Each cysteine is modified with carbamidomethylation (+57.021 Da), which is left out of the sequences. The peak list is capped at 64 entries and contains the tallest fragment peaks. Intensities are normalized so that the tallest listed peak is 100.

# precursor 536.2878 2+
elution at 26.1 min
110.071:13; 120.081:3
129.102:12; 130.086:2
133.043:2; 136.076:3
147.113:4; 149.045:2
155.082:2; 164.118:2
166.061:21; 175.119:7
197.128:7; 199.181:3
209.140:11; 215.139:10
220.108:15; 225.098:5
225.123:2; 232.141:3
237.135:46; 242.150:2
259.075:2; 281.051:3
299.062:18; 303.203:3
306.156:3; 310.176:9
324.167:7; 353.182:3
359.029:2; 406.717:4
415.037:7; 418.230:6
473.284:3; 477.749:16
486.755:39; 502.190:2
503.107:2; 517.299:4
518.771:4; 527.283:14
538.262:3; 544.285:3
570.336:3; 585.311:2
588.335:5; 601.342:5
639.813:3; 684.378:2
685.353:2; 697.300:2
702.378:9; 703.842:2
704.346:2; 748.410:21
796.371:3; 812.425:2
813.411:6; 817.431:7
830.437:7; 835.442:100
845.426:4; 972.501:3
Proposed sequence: VHSFQQLGR (confident)
Modified residues: none
Elemental formula: C47H74N16O13
Monoisotopic mass: 1070.5621 Da
Precursor error: -1.0 ppm
Measured neutral mass: 1070.561 Da
Residues the ladder does not order: Q6-L7
What each peak is:
110.071:13 = imm. H; 120.081:3 = imm. F
129.102:12 = ?; 130.086:2 = ?
133.043:2 = ?; 136.076:3 = ?
147.113:4 = ?; 149.045:2 = ?
155.082:2 = ?; 164.118:2 = ?
166.061:21 = ?; 175.119:7 = y1+
197.128:7 = ?; 199.181:3 = ?
209.140:11 = a2+; 215.139:10 = ?
220.108:15 = ?; 225.098:5 = internal HS
225.123:2 = ?; 232.141:3 = y2+
237.135:46 = b2+; 242.150:2 = internal QL
259.075:2 = ?; 281.051:3 = ?
299.062:18 = ?; 303.203:3 = ?
306.156:3 = b3-H2O+; 310.176:9 = ?
324.167:7 = b3+; 353.182:3 = ?
359.029:2 = ?; 406.717:4 = ?
415.037:7 = ?; 418.230:6 = ?
473.284:3 = y4+; 477.749:16 = y8-H2O++
486.755:39 = y8++; 502.190:2 = ?
503.107:2 = ?; 517.299:4 = ?
518.771:4 = ?; 527.283:14 = precursor-H2O++
538.262:3 = ?; 544.285:3 = ?
570.336:3 = ?; 585.311:2 = ?
588.335:5 = ?; 601.342:5 = y5+
639.813:3 = ?; 684.378:2 = ?
685.353:2 = ?; 697.300:2 = ?
702.378:9 = ?; 703.842:2 = ?
704.346:2 = ?; 748.410:21 = y6+
796.371:3 = ?; 812.425:2 = ?
813.411:6 = ?; 817.431:7 = y7-H2O+
830.437:7 = ?; 835.442:100 = y7+
845.426:4 = ?; 972.501:3 = y8+

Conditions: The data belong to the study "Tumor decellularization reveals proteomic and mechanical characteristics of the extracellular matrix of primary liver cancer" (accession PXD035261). In terms of species, the sample is from Homo sapiens. The proteins were cleaved with trypsin. Tandem mass spectra were obtained on Orbitrap Fusion Lumos by means of HCD fragmentation.